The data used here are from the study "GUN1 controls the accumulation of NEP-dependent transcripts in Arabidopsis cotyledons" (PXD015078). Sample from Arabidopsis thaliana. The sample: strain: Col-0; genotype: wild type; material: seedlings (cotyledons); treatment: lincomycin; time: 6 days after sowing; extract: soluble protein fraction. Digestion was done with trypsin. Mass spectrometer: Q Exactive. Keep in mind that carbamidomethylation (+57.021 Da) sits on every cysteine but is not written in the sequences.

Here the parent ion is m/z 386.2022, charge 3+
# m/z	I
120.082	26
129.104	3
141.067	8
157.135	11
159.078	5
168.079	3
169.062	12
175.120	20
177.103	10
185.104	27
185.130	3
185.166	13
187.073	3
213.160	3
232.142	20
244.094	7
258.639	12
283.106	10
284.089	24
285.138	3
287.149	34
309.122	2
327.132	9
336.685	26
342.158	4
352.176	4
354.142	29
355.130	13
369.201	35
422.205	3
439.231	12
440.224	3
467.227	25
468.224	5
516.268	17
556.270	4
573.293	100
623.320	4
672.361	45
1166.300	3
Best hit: QGDAIVGFHGR, 99%
PTMs: none; Molecular formula: C50H77N17O15; Calculated mass: 1155.5785 Da; Precursor mass error: +5.4 ppm; Intensity explained: 90%; Bonds covered: 6 of 10; Observed mass: 1155.585 Da; Residues whose order the peaks leave open: Q1-I5
Peak assignments: 573.293 is y5 | 672.361 is y6 | 369.201 is y3 | 287.149 is y5++ | 354.142 is b4-H2O | 185.104 is y3++ | 120.082 is imm. F | 336.685 is y6++ | 467.227 is b5-H2O | 284.089 is b3-NH3 | 232.142 is y2 | 175.120 is y1 | 516.268 is y4 | 185.166 is int. IV-CO | 355.130 is b4-NH3 | 169.062 is b2-NH3 | 258.639 is y4++ | 157.135 is int. AI-CO | 283.106 is b3-H2O | 244.094 is int. GDA | 159.078 is int. DA-CO | 342.158 is int. GFH | 623.320 is b7-H2O | 352.176 is y3-NH3 | 556.270 is y5-NH3 | 187.073 is int. DA | 213.160 is int. IV | 185.130 is int. AI | 168.079 is b2-H2O | 285.138 is int. FH